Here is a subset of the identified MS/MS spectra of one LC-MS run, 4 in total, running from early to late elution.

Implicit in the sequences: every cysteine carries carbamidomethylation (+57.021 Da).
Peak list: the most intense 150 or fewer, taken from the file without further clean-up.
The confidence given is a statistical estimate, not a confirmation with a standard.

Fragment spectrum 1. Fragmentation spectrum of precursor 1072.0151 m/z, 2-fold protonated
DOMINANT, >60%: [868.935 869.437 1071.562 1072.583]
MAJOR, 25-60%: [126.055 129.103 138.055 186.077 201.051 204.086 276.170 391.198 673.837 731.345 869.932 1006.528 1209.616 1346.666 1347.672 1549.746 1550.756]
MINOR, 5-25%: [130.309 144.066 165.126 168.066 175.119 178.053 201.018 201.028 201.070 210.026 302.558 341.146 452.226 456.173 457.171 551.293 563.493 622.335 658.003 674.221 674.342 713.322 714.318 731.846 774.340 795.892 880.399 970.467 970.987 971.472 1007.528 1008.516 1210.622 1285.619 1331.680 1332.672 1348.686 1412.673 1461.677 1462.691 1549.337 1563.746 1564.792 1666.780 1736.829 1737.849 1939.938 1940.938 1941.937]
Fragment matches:
  175.119 y1
  452.226 y3
  551.293 y4
  622.335 y5
  1006.528 y9
  1346.666 y12
  673.837 y12²⁺
  1461.677 y13
  276.170 b2
  391.198 b3
  731.345 b6
  1285.619 b12
  713.322 b6-H2O
  138.055 ox HexNAc fragment
  144.066 ox HexNAc fragment
  168.066 ox HexNAc-2H2O
  186.077 ox HexNAc-H2O
  204.086 ox HexNAc
  868.935 Y0²⁺
  970.467 Y1²⁺
  1736.829 Y0
  1939.938 Y1
  341.146 int. PNE
  456.173 int. DPNE
  674.342 y12²⁺ M+1
  869.437 Y0²⁺ M+1
  869.932 Y0²⁺ M+2
  1007.528 y9 M+1
  1347.672 y12 M+1
  1348.686 y12 M+2
  1462.691 y13 M+1
  1940.938 Y1 M+1
  1941.937 Y1 M+2
Interpretation: FKDPNEPSTVAVYNR with O-linked sugar of composition HexNAc2 (+406.159 Da); the site is not settled 0.90
Precursor neutral mass: 2142.016 Da

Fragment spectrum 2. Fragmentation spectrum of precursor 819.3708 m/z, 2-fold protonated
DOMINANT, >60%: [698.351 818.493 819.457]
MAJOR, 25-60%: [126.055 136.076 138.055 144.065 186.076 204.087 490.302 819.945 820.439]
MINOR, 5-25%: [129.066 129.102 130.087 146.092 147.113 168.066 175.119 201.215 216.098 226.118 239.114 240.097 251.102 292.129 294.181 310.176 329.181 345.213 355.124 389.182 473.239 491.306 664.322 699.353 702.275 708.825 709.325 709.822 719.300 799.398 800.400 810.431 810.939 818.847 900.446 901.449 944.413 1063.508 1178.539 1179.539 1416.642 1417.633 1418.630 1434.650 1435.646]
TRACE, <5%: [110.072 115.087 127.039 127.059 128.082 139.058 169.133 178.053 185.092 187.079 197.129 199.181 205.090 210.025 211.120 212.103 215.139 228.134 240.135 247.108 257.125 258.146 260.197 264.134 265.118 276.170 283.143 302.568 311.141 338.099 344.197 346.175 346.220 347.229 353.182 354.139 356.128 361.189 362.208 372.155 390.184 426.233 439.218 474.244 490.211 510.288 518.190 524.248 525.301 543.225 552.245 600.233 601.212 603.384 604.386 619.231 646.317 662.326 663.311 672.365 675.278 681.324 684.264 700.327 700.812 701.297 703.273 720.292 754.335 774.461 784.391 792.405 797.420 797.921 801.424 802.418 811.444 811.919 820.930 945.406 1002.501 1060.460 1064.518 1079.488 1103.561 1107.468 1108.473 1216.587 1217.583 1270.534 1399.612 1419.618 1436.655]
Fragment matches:
  147.113 y1
  310.176 y2
  473.239 y3
  698.351 y5
  799.398 y6
  900.446 y7
  1063.508 y8
  1178.539 y9
  257.125 b2
  129.102 y1-H2O
  130.087 y1-NH3
  681.324 y5-NH3
  239.114 b2-H2O
  240.097 b2-NH3
  354.139 b3-H2O
  355.124 b3-NH3
  518.190 b4-NH3
  619.231 b5-NH3
  719.300 b6-H2O
  944.413 b8-H2O
  1107.468 b9-H2O
  138.055 ox HexNAc fragment
  144.065 ox HexNAc fragment
  168.066 ox HexNAc-2H2O
  186.076 ox HexNAc-H2O
  204.087 ox HexNAc
  1434.650 Y0
  226.118 int. PQ
  247.108 int. YT-H2O
  264.134 int. QY-CO
  265.118 int. YT
  292.129 int. QY
  389.182 int. PQY
  552.245 int. PQYY
  136.076 Imm-Y
  139.058 ox HexNAc fragment M+1
  187.079 ox HexNAc-H2O M+1
  205.090 ox HexNAc M+1
  356.128 b3-NH3 M+1
  390.184 int. PQY M+1
  474.244 y3 M+1
  699.353 y5 M+1
  800.400 y6 M+1
  901.449 y7 M+1
  1064.518 y8 M+1
  1108.473 b9-H2O M+1
  1179.539 y9 M+1
  1435.646 Y0 M+1
  1436.655 Y0 M+2
Interpretation: QQDYTTPQYYK with O-linked sugar of composition HexNAc1 (+203.079 Da); the site is not settled 0.90
Precursor neutral mass: 1636.727 Da

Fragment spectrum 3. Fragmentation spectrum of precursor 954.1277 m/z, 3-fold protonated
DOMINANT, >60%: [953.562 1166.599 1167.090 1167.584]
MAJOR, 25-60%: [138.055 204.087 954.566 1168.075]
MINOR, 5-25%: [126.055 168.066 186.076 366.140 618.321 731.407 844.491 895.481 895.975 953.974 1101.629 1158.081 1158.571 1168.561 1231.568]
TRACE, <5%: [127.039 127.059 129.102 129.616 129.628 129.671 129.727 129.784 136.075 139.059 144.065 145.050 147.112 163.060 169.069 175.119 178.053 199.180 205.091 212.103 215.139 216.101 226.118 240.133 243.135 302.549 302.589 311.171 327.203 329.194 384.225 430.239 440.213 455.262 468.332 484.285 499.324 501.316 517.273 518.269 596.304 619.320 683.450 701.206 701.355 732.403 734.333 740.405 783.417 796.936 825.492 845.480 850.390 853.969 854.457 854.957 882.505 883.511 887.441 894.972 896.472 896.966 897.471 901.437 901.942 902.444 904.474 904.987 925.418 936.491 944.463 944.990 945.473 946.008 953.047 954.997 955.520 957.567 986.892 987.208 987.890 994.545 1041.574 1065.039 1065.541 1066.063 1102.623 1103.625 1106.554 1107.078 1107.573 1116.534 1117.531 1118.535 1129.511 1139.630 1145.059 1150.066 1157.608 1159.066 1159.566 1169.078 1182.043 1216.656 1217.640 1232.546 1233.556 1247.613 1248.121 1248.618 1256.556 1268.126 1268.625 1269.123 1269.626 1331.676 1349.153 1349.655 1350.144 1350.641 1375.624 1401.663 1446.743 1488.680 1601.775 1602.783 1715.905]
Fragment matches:
  175.119 y1
  430.239 y4
  517.273 y5
  618.321 y6
  731.407 y7
  844.491 y8
  957.567 y9
  1101.629 y11
  1216.656 y12
  138.055 ox HexNAc fragment
  144.065 ox HexNAc fragment
  168.066 ox HexNAc-2H2O
  186.076 ox HexNAc-H2O
  204.087 ox HexNAc
  366.140 ox HexHexNAc
  1166.599 Y1²⁺
  1268.126 Y2²⁺
  1349.153 Y3²⁺
  215.139 int. IT
  139.059 ox HexNAc fragment M+1
  169.069 ox HexNAc-2H2O M+1
  205.091 ox HexNAc M+1
  619.320 y6 M+1
  1102.623 y11 M+1
  1103.625 y11 M+2
  1268.625 Y2²⁺ M+1
  1269.123 Y2²⁺ M+2
  1269.626 Y2²⁺ M+3
  1349.655 Y3²⁺ M+1
Interpretation: NRN[Glycan:HexNAc2Hex2]ISVNDDGSILITSPTGR selected as M+1 0.90
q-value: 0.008; Precursor neutral mass: 2859.361 Da (M+1 peak)

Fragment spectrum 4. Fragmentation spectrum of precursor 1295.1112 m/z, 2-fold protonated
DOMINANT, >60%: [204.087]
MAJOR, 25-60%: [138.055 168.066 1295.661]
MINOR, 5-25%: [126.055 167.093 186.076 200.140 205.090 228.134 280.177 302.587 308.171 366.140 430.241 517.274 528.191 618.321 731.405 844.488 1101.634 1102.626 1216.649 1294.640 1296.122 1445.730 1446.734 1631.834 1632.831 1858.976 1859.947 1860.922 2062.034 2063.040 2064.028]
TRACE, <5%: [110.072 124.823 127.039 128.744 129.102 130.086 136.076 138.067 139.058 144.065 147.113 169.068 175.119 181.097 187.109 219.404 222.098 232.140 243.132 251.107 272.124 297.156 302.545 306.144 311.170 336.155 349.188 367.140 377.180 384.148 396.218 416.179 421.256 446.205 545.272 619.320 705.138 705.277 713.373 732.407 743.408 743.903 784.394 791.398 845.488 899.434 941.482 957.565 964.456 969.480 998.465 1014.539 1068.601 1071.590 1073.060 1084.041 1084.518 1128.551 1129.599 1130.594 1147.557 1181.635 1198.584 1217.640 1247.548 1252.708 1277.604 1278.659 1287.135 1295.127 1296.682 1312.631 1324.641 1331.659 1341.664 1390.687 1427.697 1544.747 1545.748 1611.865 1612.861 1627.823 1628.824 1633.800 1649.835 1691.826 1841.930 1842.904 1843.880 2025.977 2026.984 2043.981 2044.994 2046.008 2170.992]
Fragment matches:
  175.119 y1
  232.140 y2
  430.241 y4
  517.274 y5
  618.321 y6
  731.405 y7
  844.488 y8
  957.565 y9
  1101.634 y11
  1216.649 y12
  1445.730 y14
  1631.834 y16
  228.134 b2
  1128.551 b11
  1627.823 b16
  1427.697 y14-H2O
  297.156 b3-H2O
  396.218 b4-H2O
  200.140 a2
  138.055 ox HexNAc fragment
  144.065 ox HexNAc fragment
  168.066 ox HexNAc-2H2O
  186.076 ox HexNAc-H2O
  204.087 ox HexNAc
  366.140 ox HexHexNAc
  528.191 ox Hex2HexNAc
  1858.976 Y0
  2062.034 Y1
  187.109 int. SV
  416.179 int. SVND
  139.058 ox HexNAc fragment M+1
  169.068 ox HexNAc-2H2O M+1
  205.090 ox HexNAc M+1
  367.140 ox HexHexNAc M+1
  619.320 y6 M+1
  732.407 y7 M+1
  845.488 y8 M+1
  1446.734 y14 M+1
  1628.824 b16 M+1
  1632.831 y16 M+1
  2063.040 Y1 M+1
  2064.028 Y1 M+2
Interpretation: N[Glycan:HexNAc2Hex2]ISVNDDGSILITSPTGR 0.90
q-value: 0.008; Precursor neutral mass: 2588.208 Da

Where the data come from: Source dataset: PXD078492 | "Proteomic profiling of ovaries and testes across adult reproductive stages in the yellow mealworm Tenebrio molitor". Sample source (organism): Tenebrio molitor. The sample: material: ovary; time: 1 days post-eclosion. The digest was prepared with trypsin. Fragmentation by HCD; spectra measured on Q Exactive HF.